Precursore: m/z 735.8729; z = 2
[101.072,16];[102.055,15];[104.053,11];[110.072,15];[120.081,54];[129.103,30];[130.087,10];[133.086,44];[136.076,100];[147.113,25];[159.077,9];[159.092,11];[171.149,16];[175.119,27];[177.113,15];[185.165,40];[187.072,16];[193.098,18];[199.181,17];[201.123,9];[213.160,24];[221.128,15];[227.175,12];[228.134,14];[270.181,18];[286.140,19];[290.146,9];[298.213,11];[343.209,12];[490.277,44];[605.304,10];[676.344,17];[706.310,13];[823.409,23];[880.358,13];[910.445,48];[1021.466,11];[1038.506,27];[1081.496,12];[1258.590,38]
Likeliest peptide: VLGYQSFADFPAR [99%]
Modifications: none
Elemental formula: C69H99N17O19
Calculated mass: 1469.7303 Da
Precursor error: +0.6 ppm
Explained intensity: 60%
Bond coverage: 10 of 12
Source protein: Hsp70 protein (Tb10.61.2390, Q388G4)
Precursor neutral mass: 1469.731 Da
Order taken from the database: V1-L2, P11-A12
Identified fragments:
[101.072,16] <Q immonium>;[102.055,15] <none>;[104.053,11] <none>;[110.072,15] <none>;[120.081,54] <F immonium>;[129.103,30] <none>;[130.087,10] <none>;[133.086,44] <none>;[136.076,100] <Y immonium>;[147.113,25] <none>;[159.077,9] <AD-CO internal>;[159.092,11] <none>;[171.149,16] <none>;[175.119,27] <y1>;[177.113,15] <none>;[185.165,40] <a2>;[187.072,16] <AD internal>;[193.098,18] <none>;[199.181,17] <none>;[201.123,9] <none>;[213.160,24] <b2>;[221.128,15] <none>;[227.175,12] <none>;[228.134,14] <none>;[270.181,18] <b3>;[286.140,19] <none>;[290.146,9] <none>;[298.213,11] <none>;[343.209,12] <y3>;[490.277,44] <y4>;[605.304,10] <y5>;[676.344,17] <y6>;[706.310,13] <none>;[823.409,23] <y7>;[880.358,13] <none>;[910.445,48] <y8>;[1021.466,11] <y9-NH3>;[1038.506,27] <y9>;[1081.496,12] <none>;[1258.590,38] <y11>

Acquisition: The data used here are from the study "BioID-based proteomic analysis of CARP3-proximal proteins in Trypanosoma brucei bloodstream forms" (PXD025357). The specimen is from Trypanosoma brucei. Sample conditions: material: cells; time: bloodstream form. Proteins were subjected to digestion with trypsin. Recorded on Q Exactive. Peaks come from MaxQuant's processed lists, in which most multiply charged fragments are given as 1+.